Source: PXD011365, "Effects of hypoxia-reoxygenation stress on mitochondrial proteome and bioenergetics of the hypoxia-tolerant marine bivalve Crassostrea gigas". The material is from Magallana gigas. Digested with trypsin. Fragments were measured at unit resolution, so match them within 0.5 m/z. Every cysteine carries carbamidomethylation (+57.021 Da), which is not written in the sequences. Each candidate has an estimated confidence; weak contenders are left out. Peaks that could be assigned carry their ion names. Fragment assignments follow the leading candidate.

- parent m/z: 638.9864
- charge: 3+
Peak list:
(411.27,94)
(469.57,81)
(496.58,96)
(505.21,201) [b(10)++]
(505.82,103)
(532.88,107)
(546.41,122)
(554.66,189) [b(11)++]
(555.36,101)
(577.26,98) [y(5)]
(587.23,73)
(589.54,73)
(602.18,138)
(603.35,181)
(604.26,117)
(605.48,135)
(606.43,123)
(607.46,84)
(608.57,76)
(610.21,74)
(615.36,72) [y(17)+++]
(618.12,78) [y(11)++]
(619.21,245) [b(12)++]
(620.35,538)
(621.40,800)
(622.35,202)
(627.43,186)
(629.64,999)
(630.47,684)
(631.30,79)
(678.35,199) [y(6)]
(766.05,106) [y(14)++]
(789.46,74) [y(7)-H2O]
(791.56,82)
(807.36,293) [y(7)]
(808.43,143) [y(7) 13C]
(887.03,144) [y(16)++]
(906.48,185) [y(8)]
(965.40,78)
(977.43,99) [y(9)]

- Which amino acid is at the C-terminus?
  K, that is, lysine.

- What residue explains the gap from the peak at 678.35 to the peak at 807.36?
  The gap equals 129.01 and corresponds to glutamate (E), which has a residue mass of 129.04.

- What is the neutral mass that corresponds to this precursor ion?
  Computed: 1913.937 Da. Method: (m/z − 1.00728) × 3.

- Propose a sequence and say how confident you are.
  AANKPAQQEAVETEDVSK
P(correct): 0.99

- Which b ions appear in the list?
  b10, b11 and b12.

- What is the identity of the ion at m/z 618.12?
  m/z: 618.12 | Ion: y(11)++ | Description: the last 11 residues (QEAVETEDVSK), charge 2+